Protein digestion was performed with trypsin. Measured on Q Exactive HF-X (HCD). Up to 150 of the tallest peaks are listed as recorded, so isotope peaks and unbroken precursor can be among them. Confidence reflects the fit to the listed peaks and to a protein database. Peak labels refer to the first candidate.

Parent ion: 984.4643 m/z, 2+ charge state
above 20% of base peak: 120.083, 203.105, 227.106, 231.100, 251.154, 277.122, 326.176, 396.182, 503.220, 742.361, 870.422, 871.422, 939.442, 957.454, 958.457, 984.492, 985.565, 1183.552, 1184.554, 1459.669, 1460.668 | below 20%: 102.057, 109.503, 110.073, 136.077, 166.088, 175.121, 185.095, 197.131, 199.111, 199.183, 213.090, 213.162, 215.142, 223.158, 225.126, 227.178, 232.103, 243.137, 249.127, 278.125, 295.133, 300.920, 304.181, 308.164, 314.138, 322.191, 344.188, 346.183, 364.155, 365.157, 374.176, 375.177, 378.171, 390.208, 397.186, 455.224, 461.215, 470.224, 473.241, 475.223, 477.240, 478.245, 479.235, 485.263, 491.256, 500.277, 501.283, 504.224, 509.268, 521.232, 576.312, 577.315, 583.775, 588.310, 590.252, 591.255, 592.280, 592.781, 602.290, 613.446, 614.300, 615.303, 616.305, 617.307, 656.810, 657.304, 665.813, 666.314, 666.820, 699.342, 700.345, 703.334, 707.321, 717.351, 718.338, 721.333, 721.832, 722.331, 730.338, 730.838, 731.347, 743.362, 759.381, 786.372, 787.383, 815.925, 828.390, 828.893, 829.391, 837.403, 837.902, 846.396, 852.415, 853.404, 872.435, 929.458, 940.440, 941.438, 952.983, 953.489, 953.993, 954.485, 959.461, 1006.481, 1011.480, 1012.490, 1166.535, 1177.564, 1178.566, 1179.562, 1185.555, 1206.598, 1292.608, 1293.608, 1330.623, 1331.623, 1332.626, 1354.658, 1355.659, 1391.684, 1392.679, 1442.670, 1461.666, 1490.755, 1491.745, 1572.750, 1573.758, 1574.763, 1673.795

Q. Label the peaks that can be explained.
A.
- y1, 166.09
- y2, 295.13
- y3, 396.18
- y4, 509.27
- y8, 1011.48
- b2, 251.15
- b3, 322.19
- b5, 614.30
- b6, 742.36
- b7, 870.42
- b8, 957.45
- b8++, 479.24
- b10, 1183.55
- b10++, 592.28
- b11, 1330.62
- b11++, 665.81
- b12, 1459.67
- b12++, 730.34
- b13, 1572.75
- b14, 1673.80
- b14++, 837.40
- y2-H2O, 277.12
- y3-H2O, 378.17
- y4-H2O, 491.26
- b3-H2O, 304.18
- b7-H2O, 852.42
- b8-H2O, 939.44
- b8-H2O++, 470.22
- b10-NH3, 1166.54
- b11-H2O++, 656.81
- b11-NH3++, 657.30
- b12-H2O++, 721.33
- a2, 223.16
- a8, 929.46
- internal-SP, 185.10
- internal-IT-H2O, 197.13
- internal-PE-CO, 199.11
- internal-TE-CO, 203.11
- internal-TE-H2O, 213.09
- internal-IT, 215.14
- internal-EI-H2O, 225.13
- internal-PE, 227.11
- internal-TE, 231.10
- internal-EI, 243.14
- internal-SPE, 314.14
- internal-EIT-H2O, 326.18
- internal-EIT, 344.19
- internal-AYE, 364.16
- internal-PEF, 374.18
- internal-FEI, 390.21
- internal-LAYE, 477.24
- internal-PEFE, 503.22
- internal-PEFEI, 616.31
- internal-PEFEIT, 717.35
- imm E, 102.06
- imm H, 110.07
- imm F, 120.08
- imm Y, 136.08
- internal-TE isotope, 232.10
- y2-H2O isotope, 278.13
- internal-AYE isotope, 365.16
- internal-PEF isotope, 375.18
- y3 isotope, 397.19
- internal-LAYE isotope, 478.25
- internal-PEFE isotope, 504.22
- b10++ isotope, 592.78
- b5 isotope, 615.30
- internal-PEFEI isotope, 617.31
- b11++ isotope, 666.31
- b11++ 2nd isotope, 666.82
- b12-H2O++ isotope, 721.83
- b12-H2O++ 2nd isotope, 722.33
- b12++ isotope, 730.84
- b6 isotope, 743.36
- b14++ isotope, 837.90
- b7 isotope, 871.42
- b8-H2O isotope, 940.44
- b8-H2O 2nd isotope, 941.44
- b8 isotope, 958.46
- b8 2nd isotope, 959.46
- y8 isotope, 1012.49
- b10 isotope, 1184.55
- b10 2nd isotope, 1185.56
- b11 isotope, 1331.62
- b11 2nd isotope, 1332.63
- b12 isotope, 1460.67
- b12 2nd isotope, 1461.67
- b13 isotope, 1573.76
- b13 2nd isotope, 1574.76

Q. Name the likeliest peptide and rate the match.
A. HLAYEQQSPEFEITEF - 0.99

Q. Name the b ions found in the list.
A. b2, b3, b5, b6, b7, b8, b10, b11, b12, b13 and b14.

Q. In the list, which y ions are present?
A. y1, y2, y3, y4 and y8.

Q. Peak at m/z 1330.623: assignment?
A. The ion at m/z 1330.623 is b11, corresponding to the first 11 residues (HLAYEQQSPEF), charge 1+.

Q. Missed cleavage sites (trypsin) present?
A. It has none.